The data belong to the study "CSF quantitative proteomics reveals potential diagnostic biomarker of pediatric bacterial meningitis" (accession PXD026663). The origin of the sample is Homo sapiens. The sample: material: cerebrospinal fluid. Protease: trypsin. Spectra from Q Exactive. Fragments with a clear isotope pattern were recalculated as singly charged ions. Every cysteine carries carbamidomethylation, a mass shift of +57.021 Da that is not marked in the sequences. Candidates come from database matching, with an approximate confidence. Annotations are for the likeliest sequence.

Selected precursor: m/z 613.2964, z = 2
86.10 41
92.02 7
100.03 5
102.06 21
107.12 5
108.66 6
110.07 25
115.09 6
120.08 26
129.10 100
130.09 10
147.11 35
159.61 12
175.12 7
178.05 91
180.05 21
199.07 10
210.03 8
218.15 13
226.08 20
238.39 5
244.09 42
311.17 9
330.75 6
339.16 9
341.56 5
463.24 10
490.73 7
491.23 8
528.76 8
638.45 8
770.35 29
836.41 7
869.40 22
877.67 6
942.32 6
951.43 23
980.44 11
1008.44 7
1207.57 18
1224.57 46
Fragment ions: y(1) 147.11, y(2) 218.15, y(6) 770.35, y(7) 869.40, b(2) 244.09, b(8) 1008.44, y(1)-H2O 129.10, y(1)-NH3 130.09, b(2)-H2O 226.08, b(3)-H2O 339.16, a(1) 102.06, a(8) 980.44, imm. L/I 86.10
Likeliest peptide: ENIVIQCEAK, carrying a sodium ion in place of a proton (+21.982 Da) at an undetermined site (strong)
Source protein: Neuronal cell adhesion molecule (NRCAM, Q92823)
Position in protein: 62-71
Observed mass: 1224.578 Da